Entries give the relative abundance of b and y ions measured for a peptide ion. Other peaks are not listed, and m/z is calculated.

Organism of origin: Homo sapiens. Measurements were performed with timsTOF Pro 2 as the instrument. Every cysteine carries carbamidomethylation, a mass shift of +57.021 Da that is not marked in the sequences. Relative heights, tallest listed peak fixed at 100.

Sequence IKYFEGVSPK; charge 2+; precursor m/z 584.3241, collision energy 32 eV
242.186	100.0 b2
244.166	33.6 y2
331.198	31.8 y3
487.287	45.8 y5
616.330	9.3 y6
763.398	19.6 y7
926.462	9.3 y8

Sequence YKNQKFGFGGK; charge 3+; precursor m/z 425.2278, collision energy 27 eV
261.156	24.9 y3
292.166	6.1 b2
406.208	18.2 b3
408.224	16.0 y4
465.246	26.5 y5
491.759	14.4 y9 2+
555.806	28.7 y10 2+
612.314	100.0 y6
662.362	37.0 b5
740.409	24.3 y7
868.468	12.2 y8
982.510	6.6 y9

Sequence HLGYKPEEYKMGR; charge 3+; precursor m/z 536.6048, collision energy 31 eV
175.119	36.4 y1
251.150	19.1 b2
363.181	38.3 y3
471.235	35.8 b4
491.276	100.0 y4
505.242	30.9 y8 2+
569.290	48.1 y9 2+
654.339	16.7 y5
679.332	27.8 y11 2+
717.348	6.2 b12 2+
735.874	29.6 y12 2+
783.382	14.8 y6
912.424	6.8 y7
1009.477	37.0 y8
1137.572	44.4 y9

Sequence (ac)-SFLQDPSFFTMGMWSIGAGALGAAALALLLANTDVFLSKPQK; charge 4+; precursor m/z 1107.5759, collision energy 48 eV
277.118	78.7 b2
372.224	38.7 y3
390.202	14.7 b3
587.351	42.7 y5
633.288	76.0 b5
847.504	100.0 y7
1007.091	88.0 y19 2+
1071.120	44.0 y21 2+
1191.691	69.3 y24 2+
1255.721	36.0 y26 2+
1276.690	14.7 y11
1347.727	14.7 y12
1460.811	32.0 y13
1542.849	92.0 y31 2+

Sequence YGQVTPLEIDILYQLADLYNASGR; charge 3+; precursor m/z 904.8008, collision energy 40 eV
232.140	50.8 y2
319.172	81.5 y3
349.151	35.4 b3
390.210	47.7 y4
448.219	16.9 b4
504.252	18.5 y5
549.267	60.0 b5
604.307	16.9 y11 2+
667.316	60.0 y6
780.400	76.9 y7
895.427	70.8 y8
966.464	60.0 y9
1001.530	41.5 b9
1079.548	100.0 y10
1116.557	44.6 b10
1207.607	55.4 y11
1229.641	61.5 b11
1342.725	18.5 b12
1370.670	21.5 y12
1505.789	47.7 b13

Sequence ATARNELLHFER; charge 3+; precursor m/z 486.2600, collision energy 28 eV
294.648	66.5 y4 2+
304.162	32.9 y2
322.162	29.3 b6 2+
400.230	44.3 b4
451.230	29.9 y3
472.253	8.4 y7 2+
514.273	22.8 b5
588.289	68.3 y4
607.325	60.5 y9 2+
642.844	20.4 y10 2+
643.316	100.0 b6
693.368	26.3 y11 2+
701.373	16.8 y5
756.400	13.2 b7
814.457	32.9 y6
869.484	25.8 b8
1057.542	8.4 y8

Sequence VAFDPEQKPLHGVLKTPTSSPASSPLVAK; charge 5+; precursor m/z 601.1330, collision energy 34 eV
218.150	28.2 y2
317.218	56.4 y3
527.355	25.6 y5
660.341	100.0 b12 2+
701.419	61.5 y7
772.456	71.8 y8
869.509	25.6 y9
870.499	64.1 y18 2+
1012.510	35.9 b9
1043.573	64.1 y11
1241.674	51.3 y13

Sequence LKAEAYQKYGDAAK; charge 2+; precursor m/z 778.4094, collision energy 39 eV
289.187	100.0 y3
313.223	16.9 b3
442.266	100.0 b4
461.235	66.2 y5
513.303	39.0 b5
624.299	41.6 y6
676.366	15.6 b6
752.394	84.4 y7
804.425	42.8 b7
880.452	13.0 y8
932.520	63.6 b8
1043.516	29.9 y9
1114.553	87.0 y10
1243.595	33.8 y11
1267.632	28.6 b11
1314.632	54.5 y12

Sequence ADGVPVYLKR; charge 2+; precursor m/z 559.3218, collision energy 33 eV
244.093	27.5 b3
343.161	21.2 b4
416.298	16.1 y3
579.361	40.9 y4
678.430	17.1 y5
775.482	100.0 y6
931.572	25.4 y8

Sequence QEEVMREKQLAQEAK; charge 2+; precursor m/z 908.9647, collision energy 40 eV
258.108	22.8 b2
387.151	70.2 b3
546.288	100.0 y5
659.372	54.4 y6
773.361	71.9 b6
787.431	54.4 y7
915.526	47.4 y8
1030.499	45.6 b8
1158.557	17.5 b9
1271.641	17.5 b10
1430.778	68.4 y12
1599.780	38.6 b13